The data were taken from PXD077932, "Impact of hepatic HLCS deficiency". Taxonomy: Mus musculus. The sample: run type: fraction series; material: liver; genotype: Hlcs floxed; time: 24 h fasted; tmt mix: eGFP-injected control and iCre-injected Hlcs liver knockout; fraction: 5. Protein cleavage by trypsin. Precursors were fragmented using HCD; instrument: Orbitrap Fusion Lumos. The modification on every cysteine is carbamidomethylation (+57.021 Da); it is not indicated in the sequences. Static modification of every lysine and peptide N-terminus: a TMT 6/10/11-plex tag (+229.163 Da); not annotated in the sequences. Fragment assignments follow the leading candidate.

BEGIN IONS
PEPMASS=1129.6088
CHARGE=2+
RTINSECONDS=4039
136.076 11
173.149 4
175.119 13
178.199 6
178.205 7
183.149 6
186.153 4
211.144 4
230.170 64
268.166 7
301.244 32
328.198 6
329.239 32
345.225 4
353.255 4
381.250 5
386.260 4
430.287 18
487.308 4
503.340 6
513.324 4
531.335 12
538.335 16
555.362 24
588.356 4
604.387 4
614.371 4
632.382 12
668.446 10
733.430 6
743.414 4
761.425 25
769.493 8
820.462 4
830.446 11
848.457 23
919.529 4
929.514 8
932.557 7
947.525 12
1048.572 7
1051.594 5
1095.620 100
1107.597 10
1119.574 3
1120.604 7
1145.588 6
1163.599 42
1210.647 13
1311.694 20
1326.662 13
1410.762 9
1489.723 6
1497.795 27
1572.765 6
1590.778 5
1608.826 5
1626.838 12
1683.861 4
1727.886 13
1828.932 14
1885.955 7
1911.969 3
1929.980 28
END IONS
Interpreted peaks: 175.119 is y1 +R, 345.225 is y3 +GI, 555.362 is y5 +PI, 668.446 is y6 +L, 769.493 is y7 +T, 932.557 is y8 +Y, 1095.620 is y9 +Y, 1210.647 is y10 +D, 1311.694 is y11 +T, 1410.762 is y12 +V, 1497.795 is y13 +S, 1626.838 is y14 +E, 1727.886 is y15 +T, 1828.932 is y16 +T, 1929.980 is y17 +T, 329.239 is b1 +V, 430.287 is b2 +T, 531.335 is b3 +T, 632.382 is b4 +T, 761.425 is b5 +E, 848.457 is b6 +S, 947.525 is b7 +V, 1048.572 is b8 +T, 1163.599 is b9 +D, 1326.662 is b10 +Y, 1489.723 is b11 +Y, 1590.778 is b12 +T, 328.198 is y3-NH3, 538.335 is y5-NH3, 1608.826 is y14-H2O, 1911.969 is y17-H2O, 513.324 is b3-H2O, 614.371 is b4-H2O, 743.414 is b5-H2O, 830.446 is b6-H2O, 929.514 is b7-H2O, 1145.588 is b9-H2O, 1572.765 is b12-H2O, 301.244 is a1, 503.340 is a3, 604.387 is a4, 733.430 is a5, 820.462 is a6, 919.529 is a7, 1120.604 is precursor-H2O++, 183.149 is int LP-CO, 211.144 is int LP, 268.166 is int PIG, 381.250 is int LPIG, 136.076 is immonium Y, 230.170 is cleaved tag
Top hit: VTTTESVTDYYTLPIGIR
Confidence in the match: 99%
Modifications: only the fixed ones
Chemical formula: C99[13C]4H165N22[15N]O33
Monoisotopic mass: 2257.2045 Da
Precursor error: -0.6 ppm
Matched intensity: 92%
Cleavages seen: 15 of 17
Source protein: Beta-glucuronidase (Gusb, P12265)
Residues: 306-323
Organism: Mus musculus
Measured neutral mass: 2257.203 Da